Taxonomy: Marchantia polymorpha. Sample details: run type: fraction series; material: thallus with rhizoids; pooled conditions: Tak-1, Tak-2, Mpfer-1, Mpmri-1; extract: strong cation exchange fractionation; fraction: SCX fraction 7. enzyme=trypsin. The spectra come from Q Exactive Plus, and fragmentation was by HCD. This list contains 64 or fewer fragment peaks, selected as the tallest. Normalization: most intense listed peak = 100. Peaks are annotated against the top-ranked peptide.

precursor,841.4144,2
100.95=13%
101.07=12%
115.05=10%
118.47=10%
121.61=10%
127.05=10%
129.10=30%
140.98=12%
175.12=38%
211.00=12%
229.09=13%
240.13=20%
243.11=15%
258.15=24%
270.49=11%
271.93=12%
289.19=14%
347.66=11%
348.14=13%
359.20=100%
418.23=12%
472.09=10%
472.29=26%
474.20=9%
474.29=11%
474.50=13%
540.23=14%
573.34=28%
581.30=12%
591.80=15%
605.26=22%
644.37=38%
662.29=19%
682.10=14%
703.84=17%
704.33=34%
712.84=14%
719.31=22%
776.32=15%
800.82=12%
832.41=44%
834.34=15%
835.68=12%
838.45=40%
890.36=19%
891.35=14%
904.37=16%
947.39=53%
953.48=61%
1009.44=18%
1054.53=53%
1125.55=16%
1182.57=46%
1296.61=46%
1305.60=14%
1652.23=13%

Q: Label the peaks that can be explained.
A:
y(1) +R	175.12
y(3) +PS	359.20
y(4) +L	472.29
y(5) +T	573.34
y(6) +A	644.37
y(8) +GH	838.45
y(9) +N(deam)	953.48
y(10) +T	1054.53
y(11) +A	1125.55
y(12) +G	1182.57
y(12)++	591.80
y(13) +N	1296.61
y(14)++ +Q	712.84
b(3) +SGL	258.15
y(14)-H2O++	703.84
y(14)-NH3++	704.33
b(2)-H2O	127.05
b(3)-H2O	240.13
b(14)-H2O	1305.60
parent-H2O++	832.41
internal QN	243.11
imm(Q)	101.07

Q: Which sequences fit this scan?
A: SGLQNGATN(deam)GHATLPSR, 99%

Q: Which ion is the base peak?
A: At m/z 359.20 the ion is y(3), which denotes the last 3 residues (PSR), charge 1+.